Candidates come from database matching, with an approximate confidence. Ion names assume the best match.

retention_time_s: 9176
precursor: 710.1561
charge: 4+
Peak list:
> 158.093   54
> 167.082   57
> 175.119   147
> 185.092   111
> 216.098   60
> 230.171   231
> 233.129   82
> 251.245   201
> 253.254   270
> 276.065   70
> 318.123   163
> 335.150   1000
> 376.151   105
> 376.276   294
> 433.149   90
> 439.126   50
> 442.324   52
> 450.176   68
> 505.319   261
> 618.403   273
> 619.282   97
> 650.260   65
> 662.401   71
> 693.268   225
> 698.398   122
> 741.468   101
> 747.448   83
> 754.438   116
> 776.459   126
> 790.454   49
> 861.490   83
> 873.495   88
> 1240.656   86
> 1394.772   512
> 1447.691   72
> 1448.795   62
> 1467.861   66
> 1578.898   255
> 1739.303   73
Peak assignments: none
Peptide matches: no confident match
Precursor neutral mass: 2836.595 Da

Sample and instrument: The sample analysed here came from Mytilus galloprovincialis. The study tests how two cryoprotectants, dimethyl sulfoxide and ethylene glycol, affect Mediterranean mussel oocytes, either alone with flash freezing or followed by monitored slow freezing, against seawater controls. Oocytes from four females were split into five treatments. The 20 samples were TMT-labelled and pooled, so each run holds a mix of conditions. Recorded for this sample: material: oocytes; multiplexed conditions: seawater control, DMSO 1.5 M, ethylene glycol 1.5 M, each cryoprotectant with flash freezing or monitored slow freezing; fraction: 4. The proteins underwent trypsin digestion. Run on LTQ Orbitrap Elite.